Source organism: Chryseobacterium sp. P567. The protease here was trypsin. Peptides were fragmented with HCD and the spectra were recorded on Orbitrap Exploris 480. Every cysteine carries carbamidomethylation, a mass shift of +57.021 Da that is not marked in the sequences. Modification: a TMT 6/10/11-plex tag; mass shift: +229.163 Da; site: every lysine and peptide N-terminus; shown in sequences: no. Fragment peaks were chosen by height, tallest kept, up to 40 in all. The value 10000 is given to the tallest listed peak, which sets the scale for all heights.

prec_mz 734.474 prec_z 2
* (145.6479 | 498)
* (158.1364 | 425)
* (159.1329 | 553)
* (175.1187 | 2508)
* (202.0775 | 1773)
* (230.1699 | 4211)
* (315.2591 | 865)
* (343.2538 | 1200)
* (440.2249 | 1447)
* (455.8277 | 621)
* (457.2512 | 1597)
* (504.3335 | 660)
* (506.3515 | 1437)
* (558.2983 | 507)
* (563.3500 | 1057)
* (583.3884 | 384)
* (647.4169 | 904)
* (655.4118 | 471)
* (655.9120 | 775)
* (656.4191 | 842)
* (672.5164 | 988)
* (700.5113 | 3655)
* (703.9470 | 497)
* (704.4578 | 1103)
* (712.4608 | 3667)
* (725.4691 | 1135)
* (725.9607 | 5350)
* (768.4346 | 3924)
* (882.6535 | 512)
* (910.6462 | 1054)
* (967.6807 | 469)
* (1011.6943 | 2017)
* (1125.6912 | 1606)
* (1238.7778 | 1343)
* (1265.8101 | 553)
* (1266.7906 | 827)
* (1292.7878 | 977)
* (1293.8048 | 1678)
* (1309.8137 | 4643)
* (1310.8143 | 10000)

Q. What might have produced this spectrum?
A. LKPITPGQR 99%

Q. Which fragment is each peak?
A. y1 175.1187, y4 457.2512, y5 558.2983, y7 768.4346, y8 1125.6912, y8^2 563.3500, b1 343.2538, b2 700.5113, b4 910.6462, b4^2 455.8277, b5 1011.6943, b5^2 506.3515, b7^2 583.3884, b8^2 647.4169, y4-NH3 440.2249, a1 315.2591, a2 672.5164, a4 882.6535, parent-H2O^2 725.4691, parent-NH3^2 725.9607, cleaved tag 230.1699